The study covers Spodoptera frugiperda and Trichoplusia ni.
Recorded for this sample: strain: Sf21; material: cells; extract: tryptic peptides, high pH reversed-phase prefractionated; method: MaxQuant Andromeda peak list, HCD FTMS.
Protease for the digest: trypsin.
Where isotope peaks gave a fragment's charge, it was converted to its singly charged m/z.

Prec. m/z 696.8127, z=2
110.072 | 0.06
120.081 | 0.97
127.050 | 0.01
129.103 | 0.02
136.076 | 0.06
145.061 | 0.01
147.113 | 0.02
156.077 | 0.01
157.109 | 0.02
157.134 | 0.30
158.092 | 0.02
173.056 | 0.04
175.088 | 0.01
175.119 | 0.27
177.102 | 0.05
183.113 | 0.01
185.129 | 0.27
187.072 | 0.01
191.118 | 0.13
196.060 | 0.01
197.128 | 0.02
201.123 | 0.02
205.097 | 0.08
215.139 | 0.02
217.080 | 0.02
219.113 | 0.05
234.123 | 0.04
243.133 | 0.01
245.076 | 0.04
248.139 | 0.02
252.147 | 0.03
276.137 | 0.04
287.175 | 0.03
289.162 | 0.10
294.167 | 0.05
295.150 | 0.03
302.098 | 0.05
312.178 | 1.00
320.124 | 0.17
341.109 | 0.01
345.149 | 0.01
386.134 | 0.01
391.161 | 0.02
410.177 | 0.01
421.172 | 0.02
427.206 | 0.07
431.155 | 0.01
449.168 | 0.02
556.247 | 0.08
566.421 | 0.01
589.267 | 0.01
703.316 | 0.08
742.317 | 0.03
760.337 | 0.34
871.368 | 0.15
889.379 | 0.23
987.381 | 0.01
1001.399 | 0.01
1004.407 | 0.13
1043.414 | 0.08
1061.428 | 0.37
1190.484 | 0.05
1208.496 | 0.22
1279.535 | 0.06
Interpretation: LAFGDEGFEDHR 0.99
Precursor error: +0.2 ppm | Neutral mass: 1391.611 Da | Order not shown by the fragments: none
Ion assignments: 312.18 is y2; 120.08 is F immonium; 1061.43 is y9; 760.34 is y6; 157.13 is a2; 185.13 is b2; 175.12 is y1; 889.38 is y7; 1208.50 is y10; 320.12 is FGD internal; 871.37 is y7-H2O; 1004.41 is y8; 191.12 is AF-CO internal; 205.10 is FG internal; 556.25 is y4; 703.32 is y5; 1043.41 is y9-H2O; 427.21 is y3; 110.07 is H immonium; 1279.54 is y11; 177.10 is FG-CO internal; 219.11 is AF internal; 294.17 is y2-H2O; 302.10 is GDE internal; 1190.48 is y10-H2O; 276.14 is AFG internal; 245.08 is DE internal; 173.06 is GD internal; 295.15 is y2-NH3; 391.16 is AFGD internal; 449.17 is FGDE internal; 158.09 is y1-NH3; 217.08 is DE-CO internal; 157.11 is y1-H2O; 410.18 is y3-NH3; 187.07 is EG internal; 987.38 is y8-NH3; 145.06 is GD-CO internal